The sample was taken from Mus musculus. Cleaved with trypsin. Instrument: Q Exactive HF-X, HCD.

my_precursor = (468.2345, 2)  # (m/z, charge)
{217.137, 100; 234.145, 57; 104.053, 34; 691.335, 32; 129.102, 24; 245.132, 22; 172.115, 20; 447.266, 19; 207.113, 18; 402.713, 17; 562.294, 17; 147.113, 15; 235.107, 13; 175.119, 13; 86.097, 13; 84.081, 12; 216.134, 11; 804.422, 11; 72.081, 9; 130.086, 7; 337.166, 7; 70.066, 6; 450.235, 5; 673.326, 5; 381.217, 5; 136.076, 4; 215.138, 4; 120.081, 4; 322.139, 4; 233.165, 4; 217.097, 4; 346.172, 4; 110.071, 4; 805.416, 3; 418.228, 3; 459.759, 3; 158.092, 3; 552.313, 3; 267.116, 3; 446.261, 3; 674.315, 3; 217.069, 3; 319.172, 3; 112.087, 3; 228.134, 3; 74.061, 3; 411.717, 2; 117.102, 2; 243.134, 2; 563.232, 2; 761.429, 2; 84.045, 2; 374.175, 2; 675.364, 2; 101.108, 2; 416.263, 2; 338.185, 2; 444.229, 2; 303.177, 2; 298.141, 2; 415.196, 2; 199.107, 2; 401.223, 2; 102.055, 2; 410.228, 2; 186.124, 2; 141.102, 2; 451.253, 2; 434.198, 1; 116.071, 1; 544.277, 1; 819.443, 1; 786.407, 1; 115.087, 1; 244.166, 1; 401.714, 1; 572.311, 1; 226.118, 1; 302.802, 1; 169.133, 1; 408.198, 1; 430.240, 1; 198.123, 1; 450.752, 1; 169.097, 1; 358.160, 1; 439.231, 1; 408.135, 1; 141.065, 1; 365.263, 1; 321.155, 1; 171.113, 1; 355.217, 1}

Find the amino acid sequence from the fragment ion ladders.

A neutral mass of 934.454 Da follows from the precursor at m/z 468.2345 with charge 2+.

y fragments, read from the C-terminus, starting with one water and one proton (19.018):
y1 175.119: +156.101 = R
y(n) 447.266: +272.147 = an unresolved gap
y(n) 562.294: +115.028 = D
y(n) 691.335: +129.041 = E
y(n) 804.422: +113.087 = L/I
Subtract the last y ion from the whole peptide (MH+): 131.04 = M

In the b series, reading runs from the N-terminus and begins at a proton (1.007):
b2 245.132: +244.125 = maybe F + P, or L/I + M; order not shown
b3 374.175: +129.043 = E

Together the steps give MLED[272.147 Da]R, with each open stretch written as its mass. L stands for leucine or isoleucine, which have the same mass.

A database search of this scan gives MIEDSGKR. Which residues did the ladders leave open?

The gap of 272.147 is SGK, calculated 272.148.
The peptide's calculated mass is 934.454 Da.

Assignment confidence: 95%
Identified fragments:
84.045	Imm-E-H2O
84.081	Imm-K-NH3
86.097	Imm-L/I
101.108	Imm-K
102.055	Imm-E
104.053	Imm-M
112.087	Imm-R-NH3
158.092	y(1)-NH3
175.119	y(1)
186.124	GK internal
215.138	IE-CO internal
217.137	a(2)
243.134	IE internal
245.132	b(2)
337.166	y(6)-H2O++
346.172	y(6)++
358.160	IED internal
374.175	b(3)
402.713	y(7)++
430.240	y(4)-NH3
447.266	y(4)
544.277	y(5)-H2O
562.294	y(5)
673.326	y(6)-H2O
674.315	y(6)-NH3
691.335	y(6)
786.407	y(7)-H2O
804.422	y(7)